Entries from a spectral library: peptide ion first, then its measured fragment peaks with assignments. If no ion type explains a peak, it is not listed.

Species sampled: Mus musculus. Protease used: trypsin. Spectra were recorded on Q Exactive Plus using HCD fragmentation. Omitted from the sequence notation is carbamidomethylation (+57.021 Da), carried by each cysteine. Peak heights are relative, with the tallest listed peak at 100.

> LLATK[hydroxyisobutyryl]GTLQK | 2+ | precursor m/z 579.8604
129.10=16 <y1-H2O+>;
130.09=7 <y1-NH3+>;
145.10=3 <internal AT-CO>;
147.11=15 <y1+>;
157.13=5 <internal LA-CO>;
173.09=5 <internal AT>;
185.13=4 <internal LA>;
187.14=14 <internal TL-CO>;
199.18=100 <a2+>;
215.14=3 <internal TL>;
227.18=50 <b2+>;
242.15=5 <internal LQ>;
257.16=7 <y2-H2O+>;
258.15=13 <y2-NH3+>;
272.16=3 <internal K[hydroxyisobutyryl]G>;
275.17=10 <y2+>;
298.21=7 <b3+>;
316.19=5 <internal TK[hydroxyisobutyryl]>;
355.20=6 <internal TK[hydroxyisobutyryl]G-H2O>;
373.21=6 <internal TK[hydroxyisobutyryl]G>;
388.26=11 <y3+>;
422.26=3 <y7-H2O++>;
431.26=8 <y7++>;
457.77=5 <y8-H2O++>;
489.31=7 <y4+>;
514.31=3 <y9-H2O++>;
528.31=4 <y5-H2O+>;
546.33=40 <y5+>;
760.46=26 <y6+>;
843.50=4 <y7-H2O+>;
861.51=32 <y7+>;
914.53=12 <y8-H2O+>;
932.54=78 <y8+>;
1045.63=10 <y9+>
Match confidence: probable, 90%

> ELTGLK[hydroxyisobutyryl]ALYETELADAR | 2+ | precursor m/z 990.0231
136.08=12 <Y immonium>;
175.12=28 <y1+>;
215.14=29 <a2+>;
243.13=11 <b2+>;
246.16=100 <y2+>;
272.16=9 <internal LTG>;
286.18=10 <internal K[hydroxyisobutyryl]A>;
326.17=13 <b3-H2O+>;
383.19=30 <b4-H2O+>;
385.25=9 <internal GLK[hydroxyisobutyryl]>;
399.26=22 <internal LK[hydroxyisobutyryl]A>;
401.21=9 <b4+>;
432.22=7 <y4+>;
456.28=7 <internal GLK[hydroxyisobutyryl]A>;
486.29=16 <a5+>;
496.28=10 <b5-H2O+>;
514.29=8 <b5+>;
545.30=11 <y5+>;
775.40=32 <y7+>;
886.43=7 <y8-H2O+>;
895.52=7 <b8-NH3+>;
904.44=31 <y8+>;
981.50=12 <p-NH3++>;
1067.50=76 <y9+>;
1180.58=54 <y10+>;
1251.63=97 <y11+>;
1465.75=34 <y12+>
Match confidence: probable, 90%